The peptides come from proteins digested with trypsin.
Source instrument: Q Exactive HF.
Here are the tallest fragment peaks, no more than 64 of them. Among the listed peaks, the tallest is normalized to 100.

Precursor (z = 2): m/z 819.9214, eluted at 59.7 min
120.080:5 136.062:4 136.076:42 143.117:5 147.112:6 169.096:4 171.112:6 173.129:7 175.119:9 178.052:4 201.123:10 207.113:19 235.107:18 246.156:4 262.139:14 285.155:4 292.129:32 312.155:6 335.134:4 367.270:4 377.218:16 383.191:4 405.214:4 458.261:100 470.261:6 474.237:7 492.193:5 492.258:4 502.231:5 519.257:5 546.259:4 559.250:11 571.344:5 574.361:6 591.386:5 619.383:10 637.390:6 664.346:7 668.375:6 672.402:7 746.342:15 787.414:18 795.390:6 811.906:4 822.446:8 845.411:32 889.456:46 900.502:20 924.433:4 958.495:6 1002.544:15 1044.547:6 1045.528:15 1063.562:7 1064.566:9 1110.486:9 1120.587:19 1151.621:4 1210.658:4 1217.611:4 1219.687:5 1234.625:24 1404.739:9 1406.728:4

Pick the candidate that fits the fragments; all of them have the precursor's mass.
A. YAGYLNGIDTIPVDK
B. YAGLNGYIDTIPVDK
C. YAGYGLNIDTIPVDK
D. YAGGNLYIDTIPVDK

YAGLNGYIDTIPVDK, labeled B. Match counts for b and y ions: 10 for A, 14 for B, 10 for C and 11 for D.

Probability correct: 99%
Identified fragments:
* 147.112 = y1
* 262.139 = y2
* 458.261 = y4
* 571.344 = y5
* 787.414 = y7
* 900.502 = y8
* 1063.562 = y9
* 1120.587 = y10
* 1234.625 = y11
* 1404.739 = y13
* 235.107 = b2
* 292.129 = b3
* 405.214 = b4
* 519.257 = b5
* 1217.611 = y11-NH3
* 502.231 = b5-NH3
* 559.250 = b6-NH3
* 207.113 = a2
* 377.218 = a4
* 143.117 = int. GL-CO
* 171.112 = int. GL
* 285.155 = int. GLN
* 312.155 = int. PVD
* 335.134 = int. NGY
* 136.076 = Imm-Y